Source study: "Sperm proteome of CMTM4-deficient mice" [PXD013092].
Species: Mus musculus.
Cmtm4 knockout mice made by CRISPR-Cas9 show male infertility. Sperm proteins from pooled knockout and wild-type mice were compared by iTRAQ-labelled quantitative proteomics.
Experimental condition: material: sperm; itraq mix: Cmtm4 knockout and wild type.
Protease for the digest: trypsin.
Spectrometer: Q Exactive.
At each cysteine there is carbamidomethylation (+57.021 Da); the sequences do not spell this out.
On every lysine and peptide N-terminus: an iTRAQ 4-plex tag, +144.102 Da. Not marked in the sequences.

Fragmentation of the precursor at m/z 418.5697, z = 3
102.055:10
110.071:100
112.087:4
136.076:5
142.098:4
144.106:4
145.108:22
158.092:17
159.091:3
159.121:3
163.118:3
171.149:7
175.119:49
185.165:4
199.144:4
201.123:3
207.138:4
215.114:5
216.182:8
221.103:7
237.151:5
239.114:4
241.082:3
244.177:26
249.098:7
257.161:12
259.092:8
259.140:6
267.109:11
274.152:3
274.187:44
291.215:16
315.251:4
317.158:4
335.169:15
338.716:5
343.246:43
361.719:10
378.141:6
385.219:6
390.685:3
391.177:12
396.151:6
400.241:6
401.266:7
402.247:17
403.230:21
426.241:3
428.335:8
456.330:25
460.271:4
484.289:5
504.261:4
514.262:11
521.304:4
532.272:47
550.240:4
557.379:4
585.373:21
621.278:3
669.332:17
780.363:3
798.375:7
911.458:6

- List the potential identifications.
  VVLEHEEVR
Conf.: confident, 99%

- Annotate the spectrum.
  102.055: Imm-E
110.071: Imm-H
112.087: Imm-R-NH3
145.108: whole tag
158.092: y1-NH3
175.119: y1
216.182: a1
239.114: internal EH-CO
241.082: internal EE-H2O
244.177: b1
249.098: internal EH-H2O
257.161: y2-NH3
259.092: internal EE
267.109: internal EH
274.187: y2
315.251: a2
335.169: y5 2+
343.246: b2
361.719: b5 2+
378.141: internal EHE-H2O
385.219: y3-H2O
390.685: y6-H2O 2+
391.177: y6-NH3 2+
396.151: internal EHE
403.230: y3
426.241: b6 2+
428.335: a3
456.330: b3
514.262: y4-H2O
532.272: y4
557.379: a4
585.373: b4
669.332: y5
780.363: y6-H2O
798.375: y6
911.458: y7

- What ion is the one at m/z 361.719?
  Ion b5 2+ is the peak at m/z 361.719: the first 5 residues (VVLEH), charge 2+.

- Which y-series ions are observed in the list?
  y1, y2, y3, y4, y5, y6 and y7.